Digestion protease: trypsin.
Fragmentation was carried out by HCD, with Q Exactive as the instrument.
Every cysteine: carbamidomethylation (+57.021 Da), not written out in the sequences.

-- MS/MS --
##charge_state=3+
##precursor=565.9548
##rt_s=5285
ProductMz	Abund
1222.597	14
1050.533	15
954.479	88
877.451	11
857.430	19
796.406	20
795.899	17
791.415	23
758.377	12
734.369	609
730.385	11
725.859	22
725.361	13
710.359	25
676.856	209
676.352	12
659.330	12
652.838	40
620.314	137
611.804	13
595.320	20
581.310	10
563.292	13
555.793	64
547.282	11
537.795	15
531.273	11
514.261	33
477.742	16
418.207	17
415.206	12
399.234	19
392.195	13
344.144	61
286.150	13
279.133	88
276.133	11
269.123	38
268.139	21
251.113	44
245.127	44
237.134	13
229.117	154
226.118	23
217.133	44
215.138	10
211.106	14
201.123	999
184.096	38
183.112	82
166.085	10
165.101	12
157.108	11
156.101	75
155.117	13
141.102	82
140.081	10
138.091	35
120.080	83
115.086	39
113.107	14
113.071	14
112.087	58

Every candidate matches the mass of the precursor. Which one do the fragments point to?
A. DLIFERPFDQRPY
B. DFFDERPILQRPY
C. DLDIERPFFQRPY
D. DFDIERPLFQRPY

Final answer: C, DLDIERPFFQRPY. The counts of b and y ions that match are 4 for A, 2 for B, 12 for C and 3 for D.

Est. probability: 99%
Fragment annotation: a2+ = 201.123; y11++ = 734.369; y10++ = 676.856; b2+ = 229.117; y9++ = 620.314; y7+ = 954.479; y2+ = 279.133; immonium F = 120.080; y8++ = 555.793; b3+ = 344.144; immonium R-NH3 = 112.087; PF-CO internal = 217.133; PF internal = 245.127; DIER internal = 514.261; y5+ = 710.359; y11-NH3++ = 725.859; ER-H2O internal = 268.139; y6+ = 857.430; IER internal = 399.234; y3-NH3+ = 418.207; y7++ = 477.742; y9-NH3+ = 1222.597; b2-H2O+ = 211.106; ER internal = 286.150; y9-NH3++ = 611.804; y11-H2O++ = 725.361; y4+ = 563.292; PFF internal = 392.195; PFFQR internal = 676.352; y8-NH3++ = 547.282; FQ internal = 276.133